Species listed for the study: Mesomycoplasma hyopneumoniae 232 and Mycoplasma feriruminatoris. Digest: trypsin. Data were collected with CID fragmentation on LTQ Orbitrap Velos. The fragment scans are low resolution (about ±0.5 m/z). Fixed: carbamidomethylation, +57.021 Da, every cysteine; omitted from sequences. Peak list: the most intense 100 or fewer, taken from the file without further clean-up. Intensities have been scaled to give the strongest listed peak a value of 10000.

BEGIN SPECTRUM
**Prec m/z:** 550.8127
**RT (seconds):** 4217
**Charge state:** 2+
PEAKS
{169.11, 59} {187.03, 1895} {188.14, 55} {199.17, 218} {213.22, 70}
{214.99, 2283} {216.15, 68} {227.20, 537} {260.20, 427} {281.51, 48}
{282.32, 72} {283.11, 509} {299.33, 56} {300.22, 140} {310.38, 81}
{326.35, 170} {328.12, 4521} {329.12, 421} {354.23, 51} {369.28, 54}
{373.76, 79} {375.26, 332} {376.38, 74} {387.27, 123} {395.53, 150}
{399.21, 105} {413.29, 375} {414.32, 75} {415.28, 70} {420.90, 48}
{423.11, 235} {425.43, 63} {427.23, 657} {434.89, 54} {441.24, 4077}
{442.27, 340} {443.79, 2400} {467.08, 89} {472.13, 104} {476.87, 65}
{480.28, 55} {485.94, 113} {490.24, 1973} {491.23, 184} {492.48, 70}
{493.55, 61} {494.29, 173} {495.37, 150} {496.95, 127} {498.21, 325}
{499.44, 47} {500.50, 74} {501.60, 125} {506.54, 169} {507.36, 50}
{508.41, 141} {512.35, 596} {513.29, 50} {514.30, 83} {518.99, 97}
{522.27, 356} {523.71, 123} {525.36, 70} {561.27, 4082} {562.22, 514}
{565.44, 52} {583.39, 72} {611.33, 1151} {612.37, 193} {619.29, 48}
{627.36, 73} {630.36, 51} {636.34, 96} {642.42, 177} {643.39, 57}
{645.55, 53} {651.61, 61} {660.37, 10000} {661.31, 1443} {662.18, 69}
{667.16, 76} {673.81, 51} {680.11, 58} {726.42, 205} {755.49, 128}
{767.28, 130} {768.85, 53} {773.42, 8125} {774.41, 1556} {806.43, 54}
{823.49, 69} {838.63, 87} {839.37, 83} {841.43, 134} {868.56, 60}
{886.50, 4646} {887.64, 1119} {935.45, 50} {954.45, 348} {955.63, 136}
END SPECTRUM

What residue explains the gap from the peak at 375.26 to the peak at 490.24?
Here the gap is 114.98, a match for aspartate (D) with its residue mass of 115.03.

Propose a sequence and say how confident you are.
#1 DVIIVADDLK (firm)

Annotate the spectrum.
660.37: y6
773.42: y7
886.50: y8
328.12: b3
561.27: y5
441.24: b4
443.79: y8²⁺
214.99: b2
490.24: y4
187.03: a2
774.41: y7 iso1
661.31: y6 iso1
611.33: b6
887.64: y8 iso1
512.35: a5
562.22: y5 iso1
260.20: y2
413.29: a4
522.27: b5-H2O
954.45: b9
442.27: b4 iso1
375.26: y3
423.11: b4-H2O
726.42: b7
612.37: b6 iso1
491.23: y4 iso1
955.63: b9 iso1
376.38: y3 iso1

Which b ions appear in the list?
b2, b3, b4, b6, b7 and b9.